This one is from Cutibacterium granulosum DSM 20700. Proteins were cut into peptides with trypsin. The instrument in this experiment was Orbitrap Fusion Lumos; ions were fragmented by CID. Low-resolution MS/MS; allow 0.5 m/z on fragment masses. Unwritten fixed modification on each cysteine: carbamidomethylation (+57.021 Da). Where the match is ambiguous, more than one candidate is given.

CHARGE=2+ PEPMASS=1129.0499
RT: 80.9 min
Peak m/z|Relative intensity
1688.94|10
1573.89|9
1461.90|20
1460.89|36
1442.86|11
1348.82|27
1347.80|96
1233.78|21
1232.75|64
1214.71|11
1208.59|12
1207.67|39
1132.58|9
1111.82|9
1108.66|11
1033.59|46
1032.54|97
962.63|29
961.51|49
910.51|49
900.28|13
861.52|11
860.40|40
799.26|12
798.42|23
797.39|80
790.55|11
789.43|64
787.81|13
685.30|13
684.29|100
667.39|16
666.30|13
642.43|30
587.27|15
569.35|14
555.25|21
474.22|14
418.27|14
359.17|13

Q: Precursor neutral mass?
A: Take the m/z, subtract 1.00728, multiply what remains by 2, and you get 2256.085 Da.

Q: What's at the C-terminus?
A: Arginine, written R.

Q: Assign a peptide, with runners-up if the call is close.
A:
1) (pyro)-QVTEQDLIDTVATAFSHGWR	0.99

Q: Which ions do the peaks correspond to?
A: 418.27 (y3), 555.25 (y4), 569.35 (b5), 642.43 (y5), 666.30 (b6-H2O), 667.39 (b6-NH3), 684.29 (b6), 685.30 (b6 M+1), 787.81 (y14 2+), 789.43 (y6), 790.55 (y6 M+1), 797.39 (b7), 798.42 (b7 M+1), 860.40 (y7), 861.52 (y7 M+1), 910.51 (b8), 961.51 (y8), 962.63 (y8 M+1), 1032.54 (y9), 1033.59 (y9 M+1), 1108.66 (b10-H2O), 1207.67 (b11-H2O), 1214.71 (y11-H2O), 1232.75 (y11), 1233.78 (y11 M+1), 1347.80 (y12), 1348.82 (y12 M+1), 1442.86 (y13-H2O), 1460.89 (y13), 1461.90 (y13 M+1), 1573.89 (y14), 1688.94 (y15)